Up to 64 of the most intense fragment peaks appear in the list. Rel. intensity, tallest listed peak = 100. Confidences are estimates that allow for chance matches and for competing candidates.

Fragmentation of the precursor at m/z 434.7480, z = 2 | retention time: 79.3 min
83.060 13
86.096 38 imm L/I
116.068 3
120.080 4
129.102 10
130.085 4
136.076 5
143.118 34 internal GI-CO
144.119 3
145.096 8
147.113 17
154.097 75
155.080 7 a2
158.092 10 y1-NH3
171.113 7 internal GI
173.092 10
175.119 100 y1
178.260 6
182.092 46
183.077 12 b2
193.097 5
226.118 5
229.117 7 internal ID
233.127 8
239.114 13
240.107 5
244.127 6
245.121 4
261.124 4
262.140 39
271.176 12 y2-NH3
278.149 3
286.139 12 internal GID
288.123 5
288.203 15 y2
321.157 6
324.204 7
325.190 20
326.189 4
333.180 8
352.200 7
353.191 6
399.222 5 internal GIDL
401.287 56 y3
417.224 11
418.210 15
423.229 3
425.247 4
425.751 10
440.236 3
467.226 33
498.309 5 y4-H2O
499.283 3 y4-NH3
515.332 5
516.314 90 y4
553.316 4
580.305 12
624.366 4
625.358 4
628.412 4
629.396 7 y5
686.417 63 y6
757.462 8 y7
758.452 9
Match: [Gln->pyro-Glu]-QAGIDLLR (confidence 0.99)
Chemical formula: C38H65N11O12; Bond coverage: 7 of 7; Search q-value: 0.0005; Precursor neutral mass: 867.481 Da

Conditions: Sample details: organism: Saccharomyces cerevisiae. Protein cleavage by trypsin. Dissociation method: HCD.